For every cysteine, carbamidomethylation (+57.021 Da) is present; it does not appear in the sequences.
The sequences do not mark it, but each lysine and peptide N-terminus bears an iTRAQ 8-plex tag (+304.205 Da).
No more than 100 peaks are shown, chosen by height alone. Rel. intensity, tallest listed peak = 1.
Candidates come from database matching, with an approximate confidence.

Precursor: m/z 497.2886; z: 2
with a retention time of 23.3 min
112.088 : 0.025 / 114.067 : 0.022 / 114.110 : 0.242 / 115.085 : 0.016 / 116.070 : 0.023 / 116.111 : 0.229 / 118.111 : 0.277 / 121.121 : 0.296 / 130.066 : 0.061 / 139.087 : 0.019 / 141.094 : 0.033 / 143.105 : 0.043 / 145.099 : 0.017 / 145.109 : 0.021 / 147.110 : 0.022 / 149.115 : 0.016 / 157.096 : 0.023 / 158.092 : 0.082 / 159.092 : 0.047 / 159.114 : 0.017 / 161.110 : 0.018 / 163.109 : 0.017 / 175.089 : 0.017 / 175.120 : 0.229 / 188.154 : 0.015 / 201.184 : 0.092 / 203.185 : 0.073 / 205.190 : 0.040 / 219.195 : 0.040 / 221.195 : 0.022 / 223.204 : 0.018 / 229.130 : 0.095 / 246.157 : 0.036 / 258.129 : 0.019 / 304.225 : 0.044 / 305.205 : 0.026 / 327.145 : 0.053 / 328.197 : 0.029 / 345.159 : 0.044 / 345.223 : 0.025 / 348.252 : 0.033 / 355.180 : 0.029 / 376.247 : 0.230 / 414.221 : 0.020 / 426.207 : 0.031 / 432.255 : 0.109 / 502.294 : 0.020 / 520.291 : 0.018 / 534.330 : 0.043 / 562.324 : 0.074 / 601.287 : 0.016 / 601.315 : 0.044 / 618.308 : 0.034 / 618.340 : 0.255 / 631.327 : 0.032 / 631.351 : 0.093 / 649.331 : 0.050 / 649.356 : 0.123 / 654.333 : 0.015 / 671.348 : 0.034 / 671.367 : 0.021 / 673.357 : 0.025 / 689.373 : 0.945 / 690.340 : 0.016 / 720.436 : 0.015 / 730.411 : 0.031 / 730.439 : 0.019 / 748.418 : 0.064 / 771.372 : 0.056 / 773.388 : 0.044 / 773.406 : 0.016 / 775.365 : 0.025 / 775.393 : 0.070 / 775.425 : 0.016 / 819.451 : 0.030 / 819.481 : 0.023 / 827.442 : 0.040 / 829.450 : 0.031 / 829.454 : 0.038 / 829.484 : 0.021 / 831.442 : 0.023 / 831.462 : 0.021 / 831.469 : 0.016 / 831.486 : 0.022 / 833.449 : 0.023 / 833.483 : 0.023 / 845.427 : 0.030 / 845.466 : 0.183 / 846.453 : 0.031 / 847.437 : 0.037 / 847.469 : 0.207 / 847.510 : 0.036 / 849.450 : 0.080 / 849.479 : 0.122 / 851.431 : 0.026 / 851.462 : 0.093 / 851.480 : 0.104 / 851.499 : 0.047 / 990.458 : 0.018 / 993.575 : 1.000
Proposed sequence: AEGSVAR (probable)
Modifications: only the fixed ones; Monoisotopic mass: 992.5558 Da; Precursor error: +6.9 ppm; Cleavages seen: 5 of 6; Protein match: N-alpha-acetyltransferase 20 (NAA20, A0ABI7VXE3); Position in protein: 160-166; Residues the ladder does not order: E2-G3
Labelled peaks:
- 112.09: Imm-R-NH3
- 114.11: reporter
- 116.11: reporter
- 118.11: reporter
- 121.12: reporter
- 158.09: y(1)-NH3
- 175.12: y(1)
- 229.13: y(2)-NH3
- 246.16: y(2)
- 328.20: y(3)-NH3
- 345.22: y(3)
- 348.25: a(1)
- 376.25: b(1)
- 432.26: y(4)
- 534.33: a(3)
- 562.32: b(3)
- 601.29: y(6)-NH3
- 618.31: y(6)
- 631.33: b(4)-H2O
- 649.36: b(4)
- 730.41: b(5)-H2O
- 748.42: b(5)
- 819.45: b(6)

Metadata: The sample is from Felis catus. The sample: time: 7 days post-infection. Proteolytic enzyme: trypsin. Mass spectrometer used: TripleTOF 5600.